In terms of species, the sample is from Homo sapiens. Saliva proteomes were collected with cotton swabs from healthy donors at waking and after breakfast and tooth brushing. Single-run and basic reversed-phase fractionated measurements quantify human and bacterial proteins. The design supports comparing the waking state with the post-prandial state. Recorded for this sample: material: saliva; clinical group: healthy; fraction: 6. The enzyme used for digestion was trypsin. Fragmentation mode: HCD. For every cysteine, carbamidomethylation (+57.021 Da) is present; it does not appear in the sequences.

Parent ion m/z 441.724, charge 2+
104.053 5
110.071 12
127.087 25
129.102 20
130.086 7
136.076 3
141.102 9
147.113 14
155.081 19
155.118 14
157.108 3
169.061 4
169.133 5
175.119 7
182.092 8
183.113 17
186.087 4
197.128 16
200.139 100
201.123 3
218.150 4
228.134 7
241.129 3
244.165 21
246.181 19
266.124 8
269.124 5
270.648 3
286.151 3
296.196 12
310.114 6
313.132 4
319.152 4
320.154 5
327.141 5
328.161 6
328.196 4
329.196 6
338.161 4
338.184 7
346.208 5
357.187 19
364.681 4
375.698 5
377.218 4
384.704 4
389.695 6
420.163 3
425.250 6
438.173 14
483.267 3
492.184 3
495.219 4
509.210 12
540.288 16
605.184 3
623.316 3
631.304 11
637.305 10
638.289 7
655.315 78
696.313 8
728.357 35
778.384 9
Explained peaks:
110.071: immonium H
129.102: y1-H2O
130.086: y1-NH3
147.113: y1
200.139: a2
201.123: y2-NH3
218.150: y2
228.134: b2
269.124: b5++
270.648: y5++
310.114: internal-N(+0.98)GH
328.161: y6++
328.196: y3-H2O
346.208: y3
384.704: y7++
438.173: internal-N(+0.98)GHQ
483.267: y4
540.288: y5
638.289: y6-NH3
655.315: y6
Proposed sequence: NIN(+0.98)GHQAK [0.99]
Modified residues: deamidation on N3; Molecular formula: C36H59N13O13; Calculated mass: 881.4355 Da; Explained intensity: 46%; Bonds covered: 7 of 7; From protein: Metalloproteinase inhibitor 2 (TIMP2, P16035); Protein's organism: Homo sapiens; Neutral mass: 881.433 Da; Residues whose order the peaks leave open: none